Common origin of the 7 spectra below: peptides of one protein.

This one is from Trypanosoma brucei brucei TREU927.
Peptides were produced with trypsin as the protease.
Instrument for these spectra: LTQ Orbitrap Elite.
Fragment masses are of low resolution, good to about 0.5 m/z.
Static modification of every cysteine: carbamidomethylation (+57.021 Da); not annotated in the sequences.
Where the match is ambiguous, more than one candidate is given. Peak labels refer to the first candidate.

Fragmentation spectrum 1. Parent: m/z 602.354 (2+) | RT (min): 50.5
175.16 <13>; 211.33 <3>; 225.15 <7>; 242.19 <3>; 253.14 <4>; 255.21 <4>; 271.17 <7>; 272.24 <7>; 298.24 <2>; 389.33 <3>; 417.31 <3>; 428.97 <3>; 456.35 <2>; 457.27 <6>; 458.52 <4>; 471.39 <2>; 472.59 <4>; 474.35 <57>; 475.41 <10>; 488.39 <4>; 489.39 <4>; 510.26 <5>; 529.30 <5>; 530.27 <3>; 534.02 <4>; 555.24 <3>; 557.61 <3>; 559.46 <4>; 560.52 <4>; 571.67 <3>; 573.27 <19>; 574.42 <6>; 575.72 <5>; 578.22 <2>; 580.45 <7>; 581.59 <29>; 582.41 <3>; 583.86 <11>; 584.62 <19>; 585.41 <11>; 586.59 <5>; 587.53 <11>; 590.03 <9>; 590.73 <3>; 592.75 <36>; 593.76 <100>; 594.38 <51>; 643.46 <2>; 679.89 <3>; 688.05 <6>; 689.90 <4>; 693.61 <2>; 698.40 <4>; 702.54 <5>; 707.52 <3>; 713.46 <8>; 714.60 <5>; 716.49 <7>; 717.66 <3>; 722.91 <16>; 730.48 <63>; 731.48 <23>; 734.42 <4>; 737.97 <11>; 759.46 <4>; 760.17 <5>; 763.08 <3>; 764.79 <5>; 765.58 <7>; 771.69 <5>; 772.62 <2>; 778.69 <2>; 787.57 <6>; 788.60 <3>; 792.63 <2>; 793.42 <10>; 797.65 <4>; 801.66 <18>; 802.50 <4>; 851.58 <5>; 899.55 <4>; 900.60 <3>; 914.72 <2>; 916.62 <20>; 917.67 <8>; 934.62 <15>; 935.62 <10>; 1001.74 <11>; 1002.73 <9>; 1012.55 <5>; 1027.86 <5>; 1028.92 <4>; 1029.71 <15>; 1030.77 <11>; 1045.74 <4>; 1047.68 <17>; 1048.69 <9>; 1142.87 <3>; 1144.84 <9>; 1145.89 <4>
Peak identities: y(1) +R 175.16, y(3) +WI 474.35, y(5) +LE 716.49, y(6) +A 787.57, y(7) +F 934.62, y(8) +L 1047.68, b(3) +RLF 417.31, b(4) +A 488.39, b(6) +LE 730.48, b(7) +W 916.62, b(8) +I 1029.71, y(3)-H2O 456.35, b(2)-NH3 253.14, b(4)-NH3 471.39, b(6)-NH3 713.46, b(7)-NH3 899.55, b(8)-NH3 1012.55, a(2) 242.19, a(3) 389.33, a(6) 702.54, precursor-H2O++ 593.76, y(3) 13C 475.41, b(6)-NH3 13C 714.60, y(5) 13C 717.66, b(6) 13C 731.48, y(6) 13C 788.60, b(7)-NH3 13C 900.60, b(7) 13C 917.67, y(7) 13C 935.62, b(8) 13C 1030.77, y(8) 13C 1048.69
Match: RLFALEWIR
Confidence: very high, 99%

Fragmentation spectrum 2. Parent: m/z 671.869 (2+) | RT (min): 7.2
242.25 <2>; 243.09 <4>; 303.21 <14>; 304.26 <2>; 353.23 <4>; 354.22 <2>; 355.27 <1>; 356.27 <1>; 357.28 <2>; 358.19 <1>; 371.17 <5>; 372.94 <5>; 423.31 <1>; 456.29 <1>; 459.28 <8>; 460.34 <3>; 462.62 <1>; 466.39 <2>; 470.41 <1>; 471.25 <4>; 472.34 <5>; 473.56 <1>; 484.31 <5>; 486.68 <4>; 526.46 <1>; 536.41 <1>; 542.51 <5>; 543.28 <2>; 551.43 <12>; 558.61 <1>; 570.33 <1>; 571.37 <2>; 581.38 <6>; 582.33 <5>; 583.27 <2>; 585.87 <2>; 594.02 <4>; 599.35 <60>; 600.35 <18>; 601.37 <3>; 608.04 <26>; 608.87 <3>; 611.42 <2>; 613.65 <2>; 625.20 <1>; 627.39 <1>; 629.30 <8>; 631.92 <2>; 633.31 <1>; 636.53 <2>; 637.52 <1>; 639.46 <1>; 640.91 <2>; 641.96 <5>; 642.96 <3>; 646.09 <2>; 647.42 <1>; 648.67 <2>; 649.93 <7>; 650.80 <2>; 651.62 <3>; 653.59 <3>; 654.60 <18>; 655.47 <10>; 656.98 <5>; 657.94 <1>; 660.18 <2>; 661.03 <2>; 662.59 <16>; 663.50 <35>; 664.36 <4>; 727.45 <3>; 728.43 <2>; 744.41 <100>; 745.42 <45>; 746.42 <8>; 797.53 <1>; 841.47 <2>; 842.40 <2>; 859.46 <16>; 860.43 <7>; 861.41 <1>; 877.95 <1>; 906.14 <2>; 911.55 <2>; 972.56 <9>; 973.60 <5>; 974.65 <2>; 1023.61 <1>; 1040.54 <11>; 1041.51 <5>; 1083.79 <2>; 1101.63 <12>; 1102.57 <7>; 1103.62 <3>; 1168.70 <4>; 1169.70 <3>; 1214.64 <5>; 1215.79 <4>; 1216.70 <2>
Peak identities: y(2) +KR 303.21, y(6) 744.41, y(7) +D 859.46, y(8) +L 972.56, y(9) +E 1101.63, y(9)++ 551.43, y(10) +L 1214.64, y(10)++ 608.04, b(2) +KL 242.25, b(3) +E 371.17, b(4) +L 484.31, b(5) +D 599.35, b(9) 1040.54, b(10) +K 1168.70, y(5)-H2O 629.30, y(6)-NH3 727.45, y(7)-H2O 841.47, b(3)-H2O 353.23, b(5)-H2O 581.38, precursor-H2O++ 662.59, b(5) 13C 600.35, y(6) 13C 745.42, y(7) 13C 860.43, y(8) 13C 973.60, b(9) 13C 1041.51, y(9) 13C 1102.57, b(10) 13C 1169.70, y(10) 13C 1215.79
Match: KLELDPTNEKR
Confidence: very high, 99%

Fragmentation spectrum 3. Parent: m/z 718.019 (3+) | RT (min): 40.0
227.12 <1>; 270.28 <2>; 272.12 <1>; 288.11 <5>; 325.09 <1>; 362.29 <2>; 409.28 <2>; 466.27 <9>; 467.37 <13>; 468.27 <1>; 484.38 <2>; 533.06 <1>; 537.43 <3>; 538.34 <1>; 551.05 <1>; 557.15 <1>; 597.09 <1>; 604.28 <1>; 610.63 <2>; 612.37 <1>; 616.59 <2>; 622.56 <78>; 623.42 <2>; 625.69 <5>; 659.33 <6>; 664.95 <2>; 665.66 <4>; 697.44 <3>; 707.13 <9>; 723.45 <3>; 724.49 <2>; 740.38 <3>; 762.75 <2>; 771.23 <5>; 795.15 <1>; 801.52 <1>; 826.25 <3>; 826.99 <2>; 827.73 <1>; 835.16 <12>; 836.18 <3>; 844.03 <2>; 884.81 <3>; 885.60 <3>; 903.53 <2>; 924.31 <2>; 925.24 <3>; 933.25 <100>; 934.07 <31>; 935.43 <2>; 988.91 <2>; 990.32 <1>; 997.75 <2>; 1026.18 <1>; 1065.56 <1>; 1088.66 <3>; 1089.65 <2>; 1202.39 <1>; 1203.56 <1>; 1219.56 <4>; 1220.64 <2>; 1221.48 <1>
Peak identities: y(3) +PHR 409.28, y(4) +G 466.27, y(5) +A 537.43, y(6) +W 723.45, y(6)++ 362.29, y(8)++ +PI 467.37, y(12)++ 707.13, y(13)++ +Q 771.23, y(16)++ +PVQ 933.25, y(16)+++ 622.56, y(17)++ +E 997.75, b(3) +TGE 288.11, b(5) +PV 484.38, b(7) +QQ 740.38, b(8) +Y 903.53, b(10) +GQ 1088.66, b(11) +M 1219.56, b(15)++ 844.03, y(14)++ or b(15)-H2O++ 835.16, y(5) 13C 538.34, b(10) 13C 1089.65, b(11) 13C 1220.64
Match: TGEPVQQYGQMPIWAGPHR
Confidence: very high, 99%

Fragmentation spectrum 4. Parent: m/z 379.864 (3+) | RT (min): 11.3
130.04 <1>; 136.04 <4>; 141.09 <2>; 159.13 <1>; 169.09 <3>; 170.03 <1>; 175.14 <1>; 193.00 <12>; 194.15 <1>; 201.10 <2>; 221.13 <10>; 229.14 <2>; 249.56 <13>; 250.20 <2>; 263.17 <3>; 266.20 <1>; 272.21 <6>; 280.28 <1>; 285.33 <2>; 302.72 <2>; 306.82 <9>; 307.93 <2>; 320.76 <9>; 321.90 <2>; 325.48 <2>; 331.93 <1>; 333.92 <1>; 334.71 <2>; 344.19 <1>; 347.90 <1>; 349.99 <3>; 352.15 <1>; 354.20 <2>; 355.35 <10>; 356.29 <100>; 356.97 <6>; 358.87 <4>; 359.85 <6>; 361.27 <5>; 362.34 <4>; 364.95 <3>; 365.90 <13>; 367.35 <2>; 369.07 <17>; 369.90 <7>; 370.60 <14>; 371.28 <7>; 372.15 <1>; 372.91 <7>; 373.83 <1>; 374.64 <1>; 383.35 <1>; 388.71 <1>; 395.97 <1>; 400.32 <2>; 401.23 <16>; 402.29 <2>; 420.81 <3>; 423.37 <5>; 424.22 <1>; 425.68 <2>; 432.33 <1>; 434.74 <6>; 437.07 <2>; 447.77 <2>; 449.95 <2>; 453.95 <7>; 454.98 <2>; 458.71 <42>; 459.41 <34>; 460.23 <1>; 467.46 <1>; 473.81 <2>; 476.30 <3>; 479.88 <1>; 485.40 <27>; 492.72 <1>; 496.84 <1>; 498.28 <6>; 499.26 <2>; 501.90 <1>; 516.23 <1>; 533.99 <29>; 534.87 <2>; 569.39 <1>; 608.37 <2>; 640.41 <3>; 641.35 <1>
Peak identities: y(3) +PER 401.23, y(4) +P 498.28, y(4)++ 249.56, y(6)++ +RW 420.81, y(7)++ +E 485.40, y(8)++ +P 533.99, y(8)+++ 356.29, b(2) +AP 169.09, b(5) +ERW 640.41, b(5)++ 320.76, b(6)++ +P 369.07, a(2) 141.09, y(3) 13C 402.29, y(4) 13C 499.26, b(5) 13C 641.35
Match: APERWPPER
Confidence: very high, 99%

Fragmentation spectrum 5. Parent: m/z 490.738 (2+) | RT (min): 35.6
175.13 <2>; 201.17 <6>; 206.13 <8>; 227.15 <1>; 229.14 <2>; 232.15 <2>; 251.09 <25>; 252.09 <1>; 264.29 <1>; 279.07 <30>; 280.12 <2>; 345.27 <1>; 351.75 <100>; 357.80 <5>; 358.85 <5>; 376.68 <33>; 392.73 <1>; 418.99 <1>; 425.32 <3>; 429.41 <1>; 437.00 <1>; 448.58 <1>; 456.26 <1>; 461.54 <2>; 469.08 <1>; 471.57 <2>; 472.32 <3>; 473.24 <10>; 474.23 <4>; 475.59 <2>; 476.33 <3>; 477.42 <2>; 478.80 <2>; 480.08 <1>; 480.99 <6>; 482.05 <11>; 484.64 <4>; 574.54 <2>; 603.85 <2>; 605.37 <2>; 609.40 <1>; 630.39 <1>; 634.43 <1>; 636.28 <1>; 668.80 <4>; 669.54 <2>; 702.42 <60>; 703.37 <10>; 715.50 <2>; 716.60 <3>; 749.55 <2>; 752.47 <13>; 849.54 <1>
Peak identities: y(4) 476.33, y(6) +PE 702.42, y(6)++ 351.75, y(7)++ +F 425.32, b(2) +MF 279.07, a(2) 251.09, precursor-H2O++ 482.05, y(6) 13C 703.37
Match: MFPEMIGR
Confidence: very high, 99%

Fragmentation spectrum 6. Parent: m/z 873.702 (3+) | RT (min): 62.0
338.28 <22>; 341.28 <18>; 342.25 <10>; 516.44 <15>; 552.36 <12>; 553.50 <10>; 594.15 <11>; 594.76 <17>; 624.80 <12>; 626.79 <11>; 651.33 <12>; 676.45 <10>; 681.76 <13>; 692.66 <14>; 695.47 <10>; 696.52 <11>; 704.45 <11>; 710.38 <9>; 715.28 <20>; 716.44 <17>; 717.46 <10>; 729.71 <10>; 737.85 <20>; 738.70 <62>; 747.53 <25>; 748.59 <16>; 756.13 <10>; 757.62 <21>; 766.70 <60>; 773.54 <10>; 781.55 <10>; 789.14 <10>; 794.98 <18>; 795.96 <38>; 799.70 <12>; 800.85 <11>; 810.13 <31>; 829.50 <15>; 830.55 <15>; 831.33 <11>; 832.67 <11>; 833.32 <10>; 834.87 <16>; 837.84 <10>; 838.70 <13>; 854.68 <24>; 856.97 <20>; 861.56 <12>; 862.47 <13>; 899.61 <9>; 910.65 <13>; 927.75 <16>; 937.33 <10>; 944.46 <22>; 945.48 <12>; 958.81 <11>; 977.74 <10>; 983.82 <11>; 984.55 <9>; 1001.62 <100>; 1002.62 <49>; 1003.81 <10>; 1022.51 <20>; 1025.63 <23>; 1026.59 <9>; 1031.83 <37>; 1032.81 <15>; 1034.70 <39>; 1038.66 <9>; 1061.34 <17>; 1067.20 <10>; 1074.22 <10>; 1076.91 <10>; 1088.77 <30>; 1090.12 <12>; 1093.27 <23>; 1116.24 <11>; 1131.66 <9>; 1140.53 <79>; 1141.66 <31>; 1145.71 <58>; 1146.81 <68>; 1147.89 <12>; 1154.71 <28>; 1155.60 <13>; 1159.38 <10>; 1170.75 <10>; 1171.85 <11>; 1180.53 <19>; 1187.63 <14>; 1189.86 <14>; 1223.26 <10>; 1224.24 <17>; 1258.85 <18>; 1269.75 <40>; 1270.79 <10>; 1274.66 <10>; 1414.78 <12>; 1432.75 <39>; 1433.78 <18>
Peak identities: y(2) +YR 338.28, y(4) +DV 552.36, y(6) +NY 829.50, y(7) +D 944.46, y(8) +G 1001.62, y(9) +W 1187.63, y(17)++ 1116.24, b(6) 747.53, b(7) +D 862.47, b(8) +Y 1025.63, b(9) +E 1154.71, b(10) +D 1269.75, b(11) +Y 1432.75, b(12)++ +W 810.13, b(13)++ +G 838.70, b(16)++ +DNY 1034.70, b(19)++ +DVY 1223.26, y(8)-NH3 984.55, b(6) 13C 748.59, y(7) 13C 945.48, y(8) 13C 1002.62, b(8) 13C 1026.59, b(9) 13C 1155.60, b(10) 13C 1270.79, b(11) 13C 1433.78
Match: FLQTEQDYEDYWGDNYDVYR
Confidence: very high, 99%

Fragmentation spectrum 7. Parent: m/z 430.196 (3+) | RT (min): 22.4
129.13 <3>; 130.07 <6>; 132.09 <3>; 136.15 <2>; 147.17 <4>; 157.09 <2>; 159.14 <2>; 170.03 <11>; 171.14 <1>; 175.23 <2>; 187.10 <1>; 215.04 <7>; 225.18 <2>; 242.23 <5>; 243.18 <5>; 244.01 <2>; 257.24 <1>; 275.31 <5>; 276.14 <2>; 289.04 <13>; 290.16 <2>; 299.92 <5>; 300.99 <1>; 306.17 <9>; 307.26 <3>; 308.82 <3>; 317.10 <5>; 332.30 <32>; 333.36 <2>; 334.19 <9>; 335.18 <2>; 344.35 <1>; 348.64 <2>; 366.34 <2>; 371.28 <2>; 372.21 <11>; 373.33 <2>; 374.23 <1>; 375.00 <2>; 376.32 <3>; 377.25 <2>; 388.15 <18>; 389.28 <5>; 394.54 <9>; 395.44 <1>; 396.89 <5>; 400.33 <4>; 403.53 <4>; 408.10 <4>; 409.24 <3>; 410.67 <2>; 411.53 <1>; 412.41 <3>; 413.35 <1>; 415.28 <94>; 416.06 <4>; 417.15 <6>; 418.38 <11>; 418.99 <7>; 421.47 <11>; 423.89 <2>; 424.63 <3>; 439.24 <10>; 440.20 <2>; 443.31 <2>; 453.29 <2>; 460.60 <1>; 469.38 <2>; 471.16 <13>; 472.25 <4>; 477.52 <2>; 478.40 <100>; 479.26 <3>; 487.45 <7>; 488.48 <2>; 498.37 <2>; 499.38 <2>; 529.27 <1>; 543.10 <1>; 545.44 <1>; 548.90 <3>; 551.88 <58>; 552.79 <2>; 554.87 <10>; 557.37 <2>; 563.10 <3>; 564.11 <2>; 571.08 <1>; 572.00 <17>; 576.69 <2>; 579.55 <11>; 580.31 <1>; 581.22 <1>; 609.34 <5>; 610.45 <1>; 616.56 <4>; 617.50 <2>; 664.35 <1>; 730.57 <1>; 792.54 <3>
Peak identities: y(1) +R 175.23, y(3) +YT 439.24, y(4)++ +H 289.04, y(5)++ +S 332.30, y(7)++ +YE 478.40, y(8)++ +F 551.88, b(2) +WF 334.19, a(2) 306.17, y(6)-NH3++ or y(6)-H2O++ 388.15, Y immonium 136.15, y(3) 13C 440.20
Match: WFYESHYTR
Confidence: very high, 99%

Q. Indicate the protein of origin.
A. Uncharacterized protein (Tb09.211.2430, Q38DR3).

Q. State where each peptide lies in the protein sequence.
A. APERWPPER (278-286), RLFALEWIR (324-332), FLQTEQDYEDYWGDNYDVYR (385-404), MFPEMIGR (406-413), TGEPVQQYGQMPIWAGPHR (414-432), KLELDPTNEKR (458-468), WFYESHYTR (545-553).

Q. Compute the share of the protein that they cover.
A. 85 of 602 amino acid residues (14%).